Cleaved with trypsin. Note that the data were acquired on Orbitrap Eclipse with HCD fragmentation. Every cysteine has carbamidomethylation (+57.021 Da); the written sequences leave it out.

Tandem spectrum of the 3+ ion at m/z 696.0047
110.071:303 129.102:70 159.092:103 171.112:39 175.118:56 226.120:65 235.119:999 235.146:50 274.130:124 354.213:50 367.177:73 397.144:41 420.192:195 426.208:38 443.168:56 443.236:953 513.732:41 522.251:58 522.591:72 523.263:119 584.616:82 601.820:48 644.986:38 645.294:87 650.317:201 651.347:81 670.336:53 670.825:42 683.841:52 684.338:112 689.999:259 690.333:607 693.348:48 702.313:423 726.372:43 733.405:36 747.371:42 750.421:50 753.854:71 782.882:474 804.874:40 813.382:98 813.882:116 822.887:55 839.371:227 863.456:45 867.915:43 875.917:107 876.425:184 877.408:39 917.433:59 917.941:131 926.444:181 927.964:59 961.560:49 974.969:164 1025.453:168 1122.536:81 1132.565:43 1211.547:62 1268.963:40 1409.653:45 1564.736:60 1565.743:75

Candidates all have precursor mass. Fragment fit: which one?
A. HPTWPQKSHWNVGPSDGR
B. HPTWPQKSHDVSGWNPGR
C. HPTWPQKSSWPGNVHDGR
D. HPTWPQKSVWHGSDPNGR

D, i.e. HPTWPQKSVWHGSDPNGR.

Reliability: 0.99
Ions assigned:
imm H	110.071
imm W	159.092
y1+	175.118
b2+	235.119
int PQK	354.213
int HGSD	397.144
y8++	420.192
y4-NH3+	426.208
y4+	443.236
b4+	522.251
y6+	645.294
y17+++	650.317
y12++	670.336
b11-H2O++	683.841
b11-NH3++	684.338
precursor-H2O+++	689.999
precursor-NH3+++	690.333
y7+	702.313
y14++	782.882
b14-H2O++	813.382
b14-NH3++	813.882
y8+	839.371
y15++	875.917
y15++ 13C	876.425
y16-H2O++	917.433
y16-NH3++	917.941
y16++	926.444
y17++	974.969
y9+	1025.453
y11+	1211.547
y14+	1564.736
y14+ 13C	1565.743